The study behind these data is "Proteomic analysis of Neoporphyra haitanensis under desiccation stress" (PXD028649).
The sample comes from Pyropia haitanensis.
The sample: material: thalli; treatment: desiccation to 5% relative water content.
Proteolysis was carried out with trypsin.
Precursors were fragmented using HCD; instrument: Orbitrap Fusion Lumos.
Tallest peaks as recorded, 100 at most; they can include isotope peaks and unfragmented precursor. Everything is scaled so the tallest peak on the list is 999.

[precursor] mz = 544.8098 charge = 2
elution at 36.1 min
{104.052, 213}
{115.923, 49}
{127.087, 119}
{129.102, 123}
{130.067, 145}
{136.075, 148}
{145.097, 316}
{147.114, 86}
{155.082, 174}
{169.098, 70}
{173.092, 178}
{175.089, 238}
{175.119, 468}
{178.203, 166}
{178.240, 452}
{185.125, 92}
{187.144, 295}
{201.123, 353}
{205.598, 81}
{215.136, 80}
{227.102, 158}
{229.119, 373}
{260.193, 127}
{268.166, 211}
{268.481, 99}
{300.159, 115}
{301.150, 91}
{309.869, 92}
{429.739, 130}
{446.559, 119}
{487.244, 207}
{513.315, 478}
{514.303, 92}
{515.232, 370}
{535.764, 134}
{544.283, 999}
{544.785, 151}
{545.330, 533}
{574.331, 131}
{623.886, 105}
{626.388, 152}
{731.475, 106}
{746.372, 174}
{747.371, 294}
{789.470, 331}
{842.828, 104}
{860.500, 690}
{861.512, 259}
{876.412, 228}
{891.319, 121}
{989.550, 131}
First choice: VEAYLPQLR 99%
Modified residues: none
Chemical formula: C50H81N13O14
Theoretical neutral mass: 1087.6026 Da
Cleavages seen: 6 of 8
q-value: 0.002
Protein: Uncharacterized protein (I4F81_000541, A0ACC3BJ46)
Measured neutral mass: 1087.605 Da
Annotated peaks: Y immonium at 136.08 | y1 at 175.12 | a2 at 201.12 | b2 at 229.12 | b3 at 300.16 | y4 at 513.32 | y5 at 626.39 | y6 at 789.47 | y7 at 860.50 | y8 at 989.55